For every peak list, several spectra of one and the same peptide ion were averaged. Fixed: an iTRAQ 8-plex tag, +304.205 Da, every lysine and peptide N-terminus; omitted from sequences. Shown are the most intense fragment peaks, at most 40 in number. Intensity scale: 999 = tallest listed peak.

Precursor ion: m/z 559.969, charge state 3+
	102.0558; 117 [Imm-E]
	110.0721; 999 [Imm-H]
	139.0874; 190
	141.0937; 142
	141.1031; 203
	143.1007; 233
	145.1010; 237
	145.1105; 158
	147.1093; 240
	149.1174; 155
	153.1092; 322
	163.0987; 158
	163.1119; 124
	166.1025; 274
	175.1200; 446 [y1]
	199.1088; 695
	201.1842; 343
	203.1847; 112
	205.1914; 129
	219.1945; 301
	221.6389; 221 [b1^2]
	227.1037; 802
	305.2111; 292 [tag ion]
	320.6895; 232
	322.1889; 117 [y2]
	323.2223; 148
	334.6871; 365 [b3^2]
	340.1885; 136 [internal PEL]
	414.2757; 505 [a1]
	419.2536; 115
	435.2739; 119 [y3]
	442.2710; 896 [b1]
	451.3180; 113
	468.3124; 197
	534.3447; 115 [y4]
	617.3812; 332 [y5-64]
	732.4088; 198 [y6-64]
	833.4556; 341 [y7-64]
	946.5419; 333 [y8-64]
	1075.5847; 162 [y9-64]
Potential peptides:
- HPELTDM[+15.9949]VIFR [almost certain]
Mods: oxidation on M7
Protein match: Isocitrate dehydrogenase [NADP] (icd, P08200)
Location: 143-153
Order not shown by the fragments: P2-E3, L4-M7

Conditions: The sample is from Escherichia coli. MS/MS fragmentation: HCD.